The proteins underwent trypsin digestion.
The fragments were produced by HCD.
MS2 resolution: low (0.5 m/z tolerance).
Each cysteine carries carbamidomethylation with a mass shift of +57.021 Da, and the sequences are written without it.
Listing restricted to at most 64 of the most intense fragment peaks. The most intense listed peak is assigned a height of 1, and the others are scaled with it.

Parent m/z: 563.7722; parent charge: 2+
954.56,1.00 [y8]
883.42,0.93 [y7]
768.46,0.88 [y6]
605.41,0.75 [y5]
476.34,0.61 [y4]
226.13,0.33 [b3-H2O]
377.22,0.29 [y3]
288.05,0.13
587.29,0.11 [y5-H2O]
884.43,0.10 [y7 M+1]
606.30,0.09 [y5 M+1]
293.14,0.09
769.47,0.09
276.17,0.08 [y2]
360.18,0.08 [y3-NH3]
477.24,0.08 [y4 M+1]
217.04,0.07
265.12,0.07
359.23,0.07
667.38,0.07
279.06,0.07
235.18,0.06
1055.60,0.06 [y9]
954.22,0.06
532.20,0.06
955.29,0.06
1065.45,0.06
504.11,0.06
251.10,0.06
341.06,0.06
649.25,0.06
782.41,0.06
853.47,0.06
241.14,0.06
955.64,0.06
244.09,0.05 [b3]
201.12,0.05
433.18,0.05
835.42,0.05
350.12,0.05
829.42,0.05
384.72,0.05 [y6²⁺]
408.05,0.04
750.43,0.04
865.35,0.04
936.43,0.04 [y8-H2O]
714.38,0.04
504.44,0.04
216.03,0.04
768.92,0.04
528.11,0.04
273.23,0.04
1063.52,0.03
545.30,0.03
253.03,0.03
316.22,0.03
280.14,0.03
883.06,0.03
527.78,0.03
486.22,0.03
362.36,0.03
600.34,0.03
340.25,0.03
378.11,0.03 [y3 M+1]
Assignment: ATADYEVTRT
Est. probability: 0.99
Elemental formula: C47H75N13O19
Share of listed intensity explained: 70%
Bond coverage: 8 of 9
Measured neutral mass: 1125.530 Da
Peptide ends: one end was not made by the enzyme
Order not fixed by the main ion series: R9-T10